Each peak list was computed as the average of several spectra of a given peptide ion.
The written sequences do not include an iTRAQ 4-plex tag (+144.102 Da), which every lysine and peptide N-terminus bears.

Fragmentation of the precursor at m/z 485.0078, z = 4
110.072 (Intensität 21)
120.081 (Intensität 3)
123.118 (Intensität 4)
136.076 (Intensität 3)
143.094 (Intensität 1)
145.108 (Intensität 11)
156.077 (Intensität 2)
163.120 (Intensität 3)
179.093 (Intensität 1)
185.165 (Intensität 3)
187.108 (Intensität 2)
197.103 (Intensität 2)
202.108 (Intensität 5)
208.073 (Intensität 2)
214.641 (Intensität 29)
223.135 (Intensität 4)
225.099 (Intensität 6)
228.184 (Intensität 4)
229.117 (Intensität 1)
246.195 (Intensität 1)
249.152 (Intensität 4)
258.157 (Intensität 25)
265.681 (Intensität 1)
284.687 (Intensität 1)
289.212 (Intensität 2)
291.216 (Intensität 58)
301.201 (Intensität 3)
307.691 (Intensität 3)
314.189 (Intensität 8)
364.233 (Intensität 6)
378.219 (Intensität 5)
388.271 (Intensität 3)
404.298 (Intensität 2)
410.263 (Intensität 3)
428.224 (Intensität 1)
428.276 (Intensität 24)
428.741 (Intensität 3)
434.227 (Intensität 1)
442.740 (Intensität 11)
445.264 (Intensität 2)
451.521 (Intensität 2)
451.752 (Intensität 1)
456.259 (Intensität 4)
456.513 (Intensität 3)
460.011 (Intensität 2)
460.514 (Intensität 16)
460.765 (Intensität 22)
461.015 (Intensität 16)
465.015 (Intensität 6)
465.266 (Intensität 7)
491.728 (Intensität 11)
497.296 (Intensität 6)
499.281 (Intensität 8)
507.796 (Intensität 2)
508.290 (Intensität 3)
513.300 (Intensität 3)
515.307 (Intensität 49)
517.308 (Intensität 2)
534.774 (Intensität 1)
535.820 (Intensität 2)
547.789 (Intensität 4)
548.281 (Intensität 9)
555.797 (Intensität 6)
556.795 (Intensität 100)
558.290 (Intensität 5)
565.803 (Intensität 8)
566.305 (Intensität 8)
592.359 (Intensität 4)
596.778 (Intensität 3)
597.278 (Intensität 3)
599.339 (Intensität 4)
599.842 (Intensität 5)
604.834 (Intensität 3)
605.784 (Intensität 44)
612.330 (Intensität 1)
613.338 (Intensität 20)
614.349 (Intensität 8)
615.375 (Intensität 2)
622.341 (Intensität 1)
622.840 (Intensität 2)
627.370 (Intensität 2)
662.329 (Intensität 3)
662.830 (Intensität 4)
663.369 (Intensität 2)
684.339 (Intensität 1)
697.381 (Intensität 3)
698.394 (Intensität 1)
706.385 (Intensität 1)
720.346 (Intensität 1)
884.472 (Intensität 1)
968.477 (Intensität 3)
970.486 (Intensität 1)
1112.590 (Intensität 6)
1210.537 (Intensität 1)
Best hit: SGRLS(+79.97)QELDLVSHK (confidence 98%)
Calculated mass: 1936.0023 Da
Intensity explained: 76%
Order taken from the database: S1-R3, L4-E7, L8-D9
Peak identities:
- 291.216: y(1)
- 428.276: y(2)
- 214.641: y(2)^2
- 515.307: y(3)
- 258.157: y(3)^2
- 307.691: y(4)^2
- 364.233: y(5)^2
- 445.264: b(3)
- 223.135: b(3)^2
- 491.728: b(7)^2
- 605.784: b(9)^2
- 662.329: b(10)^2
- 410.263: y(2)-H2O
- 497.296: y(3)-H2O
- 249.152: y(3)-H2O^2
- 627.370: b(5)-H3PO4
- 314.189: b(5)-H3PO4^2
- 378.219: b(6)-H3PO4^2
- 884.472: b(7)-H3PO4
- 442.740: b(7)-H3PO4^2
- 499.281: b(8)-H3PO4^2
- 1112.590: b(9)-H3PO4
- 556.795: b(9)-H3PO4^2
- 596.778: b(9)-H2O^2
- 613.338: b(10)-H3PO4^2
- 706.385: b(12)-H3PO4^2
- 460.514: precursor-H3PO4^4
- 187.108: int(VS)
- 197.103: int(SH-CO)
- 225.099: int(SH)
- 229.117: int(LD)
- 110.072: imm. H
- 145.108: cleaved tag
- 460.765: precursor-H3PO4^4+i
- 461.015: precursor-H3PO4^4+2i
- 597.278: b(9)-H2O^2+i
- 662.830: b(10)^2+i

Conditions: Species of origin: Mus musculus. Tandem mass spectra were obtained by HCD.